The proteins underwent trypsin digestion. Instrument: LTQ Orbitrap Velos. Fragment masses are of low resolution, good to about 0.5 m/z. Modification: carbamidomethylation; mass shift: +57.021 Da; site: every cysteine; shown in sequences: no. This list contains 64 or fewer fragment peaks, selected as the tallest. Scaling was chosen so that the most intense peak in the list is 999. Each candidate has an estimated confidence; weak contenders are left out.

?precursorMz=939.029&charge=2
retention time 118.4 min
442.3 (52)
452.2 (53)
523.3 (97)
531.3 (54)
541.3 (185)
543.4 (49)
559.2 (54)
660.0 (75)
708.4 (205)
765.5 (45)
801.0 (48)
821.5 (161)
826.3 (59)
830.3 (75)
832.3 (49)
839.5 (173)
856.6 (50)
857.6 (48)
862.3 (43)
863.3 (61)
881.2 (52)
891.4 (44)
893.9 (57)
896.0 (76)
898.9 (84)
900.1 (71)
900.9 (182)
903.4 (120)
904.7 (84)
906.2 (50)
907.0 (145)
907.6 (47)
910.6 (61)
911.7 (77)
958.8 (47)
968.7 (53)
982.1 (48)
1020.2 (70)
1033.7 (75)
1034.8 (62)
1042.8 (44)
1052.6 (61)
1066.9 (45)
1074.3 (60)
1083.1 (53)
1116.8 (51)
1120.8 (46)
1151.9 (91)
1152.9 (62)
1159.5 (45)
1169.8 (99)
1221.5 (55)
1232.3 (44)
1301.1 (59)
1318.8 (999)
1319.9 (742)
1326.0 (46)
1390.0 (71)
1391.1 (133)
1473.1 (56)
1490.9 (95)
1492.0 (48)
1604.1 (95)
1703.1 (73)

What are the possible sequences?
VTWTAPTSIVLSSFLVR (prob. 99%)

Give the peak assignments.
1318.8 = y(12) | 1319.9 = y(12) M+1 | 708.4 = y(6) | 541.3 = b(5)-H2O | 839.5 = y(15) 2+ | 821.5 = y(7) | 1169.8 = b(11) | 1604.1 = b(15) | 1490.9 = y(14) or b(14) | 1151.9 = b(11)-H2O | 660.0 = y(12) 2+ | 1033.7 = y(9) | 1703.1 = b(16) | 1390.0 = y(13) | 1152.9 = b(11)-H2O M+1 | 1034.8 = y(9) M+1 | 531.3 = a(5) | 1120.8 = y(10)